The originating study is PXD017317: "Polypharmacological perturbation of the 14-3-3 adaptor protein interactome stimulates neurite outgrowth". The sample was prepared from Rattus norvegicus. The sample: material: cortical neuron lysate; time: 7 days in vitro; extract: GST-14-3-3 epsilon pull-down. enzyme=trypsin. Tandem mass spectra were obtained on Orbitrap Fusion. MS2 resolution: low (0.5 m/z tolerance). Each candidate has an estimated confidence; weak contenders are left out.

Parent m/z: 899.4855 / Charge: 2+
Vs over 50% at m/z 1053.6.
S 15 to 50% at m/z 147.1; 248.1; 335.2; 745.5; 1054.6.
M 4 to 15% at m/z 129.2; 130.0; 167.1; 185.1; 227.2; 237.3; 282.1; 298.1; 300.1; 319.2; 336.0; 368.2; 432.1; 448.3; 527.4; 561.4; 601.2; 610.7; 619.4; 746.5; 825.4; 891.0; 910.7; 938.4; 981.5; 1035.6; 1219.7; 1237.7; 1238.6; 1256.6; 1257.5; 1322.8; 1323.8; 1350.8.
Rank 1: GGPRPVSSSIDPSLLSTK, very strong, 99%
Chemical formula: C77H132N22O27
Error: -3.8 ppm
Intensity explained: 69%
Bonds covered: 9 of 17
Peaks accounted for: 129.2 is y1-H2O+ | 147.1 is y1+ | 248.1 is y2+ | 335.2 is y3+ | 368.2 is b4+ | 448.3 is y4+ | 527.4 is b11++ | 561.4 is y5+ | 619.4 is b13++ | 745.5 is y7+ | 746.5 is y7+ 13C | 825.4 is b9+ | 938.4 is b10+ | 1035.6 is b11-H2O+ | 1053.6 is b11+ | 1054.6 is b11+ 13C | 1219.7 is b13-H2O+ | 1237.7 is b13+ | 1322.8 is a14+ | 1350.8 is b14+